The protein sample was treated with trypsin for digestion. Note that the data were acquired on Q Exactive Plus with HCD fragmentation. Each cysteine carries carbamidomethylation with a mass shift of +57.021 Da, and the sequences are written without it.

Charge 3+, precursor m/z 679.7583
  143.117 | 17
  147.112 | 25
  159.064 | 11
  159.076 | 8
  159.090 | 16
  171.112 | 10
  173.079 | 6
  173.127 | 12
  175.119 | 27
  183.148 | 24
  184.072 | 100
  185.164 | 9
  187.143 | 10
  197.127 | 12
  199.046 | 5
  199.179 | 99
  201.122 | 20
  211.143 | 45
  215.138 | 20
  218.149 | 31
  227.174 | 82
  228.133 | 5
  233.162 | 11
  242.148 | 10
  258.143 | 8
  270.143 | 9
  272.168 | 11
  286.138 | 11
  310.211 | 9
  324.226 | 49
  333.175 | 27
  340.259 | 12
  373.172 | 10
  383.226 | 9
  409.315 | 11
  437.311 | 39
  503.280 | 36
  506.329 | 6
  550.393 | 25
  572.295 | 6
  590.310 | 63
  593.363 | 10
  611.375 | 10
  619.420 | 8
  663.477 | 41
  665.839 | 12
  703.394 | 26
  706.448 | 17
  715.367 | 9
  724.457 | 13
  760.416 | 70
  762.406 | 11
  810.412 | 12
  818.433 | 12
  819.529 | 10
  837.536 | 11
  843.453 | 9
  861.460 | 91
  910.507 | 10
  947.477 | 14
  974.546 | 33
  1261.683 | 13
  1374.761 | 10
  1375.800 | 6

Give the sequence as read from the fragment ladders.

Neutral mass 2036.253 Da (precursor m/z 679.7583, 3+).

y series, read from the C-terminus, starting from water plus a proton (19.018):
y1 147.112: +128.094 = K
y2 218.149: +71.037 = A
y3 333.175: +115.026 = D
y5 503.280: +170.105 = a mass that would fit A + V, or G + L/I
y6 590.310: +87.030 = S
y7 703.394: +113.084 = L/I
y8 760.416: +57.022 = G
y9 861.460: +101.044 = T
y10 974.546: +113.086 = L/I
y? 1261.683: +287.137 = a mass that would fit M + R, or T + W
Gap from the last y ion to MH+: 775.58 = residues left unassigned

b series | from N-terminus | start H+ (1.007):
b2 227.174: +226.167 = a mass that would fit L/I + L/I
b3 340.259: +113.085 = L/I
b4 437.311: +97.052 = P
b5 550.393: +113.082 = L/I
b6 663.477: +113.084 = L/I

From b 663.477, y 1261.683 and the neutral mass: 113.11 = L/I

Partial sequence: [226.167]LPLLL[287.137]LTGLS[170.105]DAK. Leu and Ile weigh the same, so both are written L.

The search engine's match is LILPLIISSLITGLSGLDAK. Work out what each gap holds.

The gap of 226.167 is LI, calculated 226.168.
The gap of 287.137 is SSL, calculated 287.148.
The gap of 170.105 is GL, calculated 170.106.
The whole peptide comes to 2036.250 Da, against 2036.253 measured.

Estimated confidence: near certain, 99%
Assigned peaks: a2 199.179 | y9 861.460 | b2 227.174 | y8 760.416 | y6 590.310 | ILP internal 324.226 | LP internal 211.143 | b6 663.477 | b4 437.311 | y5 503.280 | y10 974.546 | y2 218.149 | y3 333.175 | y7 703.394 | b5 550.393 | y1 147.112 | LP-CO internal 183.148 | IT internal 215.138 | y2-NH3 201.122 | GL-CO internal 143.117 | y13 1261.683 | b3 340.259 | IT-H2O internal 197.127 | GLD internal 286.138 | a4 409.315 | GL internal 171.112 | SGLD internal 373.172 | IT-CO internal 187.143 | PLIISS internal 611.375 | y9-H2O 843.453 | GLS internal 258.143 | TG internal 159.076 | y6-H2O 572.295